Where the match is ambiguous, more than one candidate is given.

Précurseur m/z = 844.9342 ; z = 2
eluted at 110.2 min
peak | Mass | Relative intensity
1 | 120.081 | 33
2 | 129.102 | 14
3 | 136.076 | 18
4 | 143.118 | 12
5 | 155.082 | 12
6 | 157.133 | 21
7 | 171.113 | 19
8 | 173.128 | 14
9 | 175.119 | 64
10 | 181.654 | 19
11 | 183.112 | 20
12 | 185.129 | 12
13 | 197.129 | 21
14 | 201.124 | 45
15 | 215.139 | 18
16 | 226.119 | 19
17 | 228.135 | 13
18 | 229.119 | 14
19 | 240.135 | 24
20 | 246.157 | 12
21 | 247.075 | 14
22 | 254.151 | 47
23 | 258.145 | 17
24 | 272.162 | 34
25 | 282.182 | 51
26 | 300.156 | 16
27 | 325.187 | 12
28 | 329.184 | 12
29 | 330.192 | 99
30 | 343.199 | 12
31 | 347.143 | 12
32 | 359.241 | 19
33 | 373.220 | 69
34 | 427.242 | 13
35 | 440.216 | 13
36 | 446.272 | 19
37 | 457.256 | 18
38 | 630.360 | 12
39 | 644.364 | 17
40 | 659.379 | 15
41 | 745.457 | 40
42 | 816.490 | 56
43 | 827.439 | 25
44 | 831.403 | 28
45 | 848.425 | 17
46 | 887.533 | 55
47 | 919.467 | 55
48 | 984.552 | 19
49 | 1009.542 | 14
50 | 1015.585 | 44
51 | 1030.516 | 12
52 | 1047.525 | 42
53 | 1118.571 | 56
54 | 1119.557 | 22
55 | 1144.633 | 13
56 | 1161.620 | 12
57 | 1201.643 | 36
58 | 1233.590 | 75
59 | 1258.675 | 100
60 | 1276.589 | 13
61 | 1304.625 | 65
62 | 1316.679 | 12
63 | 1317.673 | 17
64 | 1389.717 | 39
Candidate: IGTLADAQAW[Dioxidation]AAEIAR
Conf.: 90%
Mods: dioxidation on W10; Formula: C73H117N21O25; Bond coverage: 12 of 15; From protein: Probable enoyl-CoA hydratase EchA6 (echA6, P9WNP1); Taxon: Mycobacterium tuberculosis; Neutral mass: 1687.854 Da; Residues the ladder does not order: I1-G2, A11-E13
Peaks accounted for: 1233.590: y11, 1304.625: y12, 175.119: y1, 1118.571: y10, 919.467: y8, 254.151: b3-H2O, 1047.525: y9, 272.162: b3, 831.403: y7-NH3, 359.241: y3, 171.113: b2, 848.425: y7, 300.156: int. LAD, 343.199: int. GTLA, 143.118: a2, 630.360: y6, 246.157: y2

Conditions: The origin of the sample is Mycobacterium tuberculosis H37Rv. Digestion was done with trypsin. Tandem mass spectra were obtained on Orbitrap Eclipse.